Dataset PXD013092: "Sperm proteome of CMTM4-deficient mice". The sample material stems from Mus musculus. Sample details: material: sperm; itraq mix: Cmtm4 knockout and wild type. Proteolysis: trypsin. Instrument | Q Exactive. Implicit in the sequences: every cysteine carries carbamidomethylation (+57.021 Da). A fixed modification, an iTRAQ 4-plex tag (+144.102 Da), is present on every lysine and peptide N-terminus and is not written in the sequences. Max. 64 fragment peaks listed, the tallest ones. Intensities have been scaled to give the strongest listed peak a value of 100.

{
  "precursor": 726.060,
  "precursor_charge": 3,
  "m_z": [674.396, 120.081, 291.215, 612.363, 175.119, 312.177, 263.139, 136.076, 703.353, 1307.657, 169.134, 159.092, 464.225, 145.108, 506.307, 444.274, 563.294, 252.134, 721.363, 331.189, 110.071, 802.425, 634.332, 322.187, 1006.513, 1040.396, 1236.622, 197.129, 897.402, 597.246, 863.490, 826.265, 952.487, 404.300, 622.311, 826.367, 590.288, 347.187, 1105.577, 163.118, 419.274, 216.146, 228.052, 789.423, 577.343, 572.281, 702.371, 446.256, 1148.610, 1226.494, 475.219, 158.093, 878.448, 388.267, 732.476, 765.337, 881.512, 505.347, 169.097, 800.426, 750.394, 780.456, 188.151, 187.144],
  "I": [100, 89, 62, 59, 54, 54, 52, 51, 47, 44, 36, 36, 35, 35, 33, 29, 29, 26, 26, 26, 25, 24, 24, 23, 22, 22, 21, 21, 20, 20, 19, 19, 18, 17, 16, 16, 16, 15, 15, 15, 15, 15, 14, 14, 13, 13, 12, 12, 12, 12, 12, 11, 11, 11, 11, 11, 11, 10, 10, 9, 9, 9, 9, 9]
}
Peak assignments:
291.215  y1 +K
419.274  y3 +GA
506.307  y4 +S
577.343  y5 +A
674.396  y6 +P
789.423  y7 +D
952.487  y8 +Y
1148.610  y10 +PV
331.189  b1 +W
444.274  b2 +L
612.363  b4 +PA
780.456  b6 +PA
863.490  b7-18
475.219  internal PVYD
120.081  imm(F)
136.076  imm(Y)
159.092  imm(W)
145.108  intact tag
Shortlist:
#1 WLPAPATFPVYDPASGAK (confident)
Modified residues: only the fixed ones
Molecular formula: C99[13C]6H154N22[15N]2O26
Share of listed intensity explained: 40%
Bond coverage: 12 of 17
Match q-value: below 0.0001
From protein: Succinate-semialdehyde dehydrogenase, mitochondrial (Aldh5a1, Q8BWF0)
Protein positions: 57-74
Precursor neutral mass: 2175.158 Da
Residues whose order the peaks leave open: P3-A4, P5-A6, T7-F8, P9-V10, G16-A17